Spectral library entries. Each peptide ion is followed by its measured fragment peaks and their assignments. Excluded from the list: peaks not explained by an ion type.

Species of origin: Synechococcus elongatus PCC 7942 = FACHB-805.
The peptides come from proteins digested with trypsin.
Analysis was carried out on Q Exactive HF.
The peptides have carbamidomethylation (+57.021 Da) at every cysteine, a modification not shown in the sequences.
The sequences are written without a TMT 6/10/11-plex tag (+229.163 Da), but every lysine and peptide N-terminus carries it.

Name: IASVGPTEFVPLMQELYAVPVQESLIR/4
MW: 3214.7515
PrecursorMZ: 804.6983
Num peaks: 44
120.081 810 immonium F
136.076 457 immonium Y
155.082 66 GP internal
169.134 220 VP-CO internal
171.113 99 AV internal
175.119 340 y1
183.149 388 PL-CO internal
197.129 128 VP internal
211.144 451 PL internal
228.135 65 VQ internal
230.170 258 tag ion
258.109 177 QE internal
260.106 112 MQ internal
315.259 65 a1
325.187 131 PVQ internal
342.185 105 PLM internal
343.254 113 b1
371.192 92 QEL internal
389.149 109 MQE internal
414.291 174 b2
470.244 156 PLMQ internal
483.313 76 b3-H2O
488.319 138 y4
501.323 289 b3
572.396 78 a4
582.381 127 b4-H2O
599.286 205 PLMQE internal
600.391 429 b4
617.362 72 y5
657.413 641 b5
712.371 119 PLMQEL internal
745.420 177 y6
837.503 83 b7-H2O
844.488 64 y7
855.513 85 b7
941.542 999 y8
984.556 429 b8
1040.614 120 y9
1111.648 185 y10
1131.628 133 b9
1132.628 156 b9 isotope
1230.694 142 b10
1274.713 162 y11
1275.715 176 y11 isotope
ID confidence: high, 99%